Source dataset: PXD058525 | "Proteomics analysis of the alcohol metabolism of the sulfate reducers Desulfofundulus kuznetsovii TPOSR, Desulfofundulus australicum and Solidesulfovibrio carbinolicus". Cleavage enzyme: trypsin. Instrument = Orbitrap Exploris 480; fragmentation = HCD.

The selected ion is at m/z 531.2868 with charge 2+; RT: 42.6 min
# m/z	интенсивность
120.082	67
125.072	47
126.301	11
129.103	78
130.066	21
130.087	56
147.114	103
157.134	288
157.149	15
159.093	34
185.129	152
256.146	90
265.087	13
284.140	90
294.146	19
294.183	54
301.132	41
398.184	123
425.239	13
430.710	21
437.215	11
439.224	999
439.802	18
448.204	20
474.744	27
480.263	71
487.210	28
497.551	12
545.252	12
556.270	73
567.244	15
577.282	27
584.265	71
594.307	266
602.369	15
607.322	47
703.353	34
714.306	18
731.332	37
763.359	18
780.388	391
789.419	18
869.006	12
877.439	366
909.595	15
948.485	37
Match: LAPWNWFK - near certain, 99%
Chemical formula: C55H72N12O10 | Explained intensity: 89% | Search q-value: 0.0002 | Precursor neutral mass: 1060.559 Da | Residues whose order the peaks leave open: none
Interpreted peaks: 439.224 is y6^2, 780.388 is y5, 877.439 is y6, 157.134 is a2, 594.307 is y4, 185.129 is b2, 398.184 is int. PWN, 147.114 is y1, 284.140 is int. PW, 256.146 is int. PW-CO, 129.103 is y1-H2O, 480.263 is y3, 584.265 is int. PWNW, 120.082 is imm. F, 130.087 is y1-NH3, 294.183 is y2, 301.132 is int. WN, 948.485 is y7, 731.332 is int. PWNWF, 159.093 is imm. W, 487.210 is int. WNW, 577.282 is y4-NH3, 474.744 is y7^2, 430.710 is y6-NH3^2, 448.204 is int. NWF, 763.359 is y5-NH3